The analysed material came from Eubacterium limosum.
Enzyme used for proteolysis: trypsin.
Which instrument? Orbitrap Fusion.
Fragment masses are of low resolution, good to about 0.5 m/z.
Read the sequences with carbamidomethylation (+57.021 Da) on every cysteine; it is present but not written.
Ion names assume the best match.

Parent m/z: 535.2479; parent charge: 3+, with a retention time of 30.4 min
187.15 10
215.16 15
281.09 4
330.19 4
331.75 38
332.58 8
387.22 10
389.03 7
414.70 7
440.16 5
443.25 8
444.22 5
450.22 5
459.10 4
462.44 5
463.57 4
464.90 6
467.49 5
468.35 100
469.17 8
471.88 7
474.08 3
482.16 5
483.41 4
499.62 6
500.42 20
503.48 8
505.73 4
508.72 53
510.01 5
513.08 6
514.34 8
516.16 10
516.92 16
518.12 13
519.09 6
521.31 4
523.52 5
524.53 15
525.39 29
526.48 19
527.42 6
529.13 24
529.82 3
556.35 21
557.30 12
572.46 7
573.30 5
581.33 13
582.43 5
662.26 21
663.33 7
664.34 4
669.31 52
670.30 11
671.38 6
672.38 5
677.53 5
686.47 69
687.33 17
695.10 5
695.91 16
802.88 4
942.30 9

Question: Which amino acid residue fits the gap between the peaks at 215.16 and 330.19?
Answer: The gap amounts to 115.03; the matching residue is aspartate (D) at residue mass 115.03.

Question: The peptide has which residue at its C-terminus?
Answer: Arginine, symbol R.

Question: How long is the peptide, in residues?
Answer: 14 amino acid residues.

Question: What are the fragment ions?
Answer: 468.35 -> y8++; 686.47 -> y12-H2O++; 669.31 -> b6+; 331.75 -> y5++; 662.26 -> y5+; 556.35 -> b5+; 524.53 -> y9++; 215.16 -> b2+; 581.33 -> y10++; 670.30 -> b6+ M+1; 187.15 -> a2+; 942.30 -> b9+; 443.25 -> b4+; 663.33 -> y5+ M+1; 471.88 -> b9++; 450.22 -> y3+; 330.19 -> b3+

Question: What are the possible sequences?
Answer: {"DVDIIIGTDPDCDR": "near certain, 99%"}

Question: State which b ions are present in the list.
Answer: b2, b3, b4, b5, b6 and b9.

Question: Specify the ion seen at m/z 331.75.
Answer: You are looking at y5++ at m/z 331.75, which corresponds to the last 5 residues (PDCDR), charge 2+.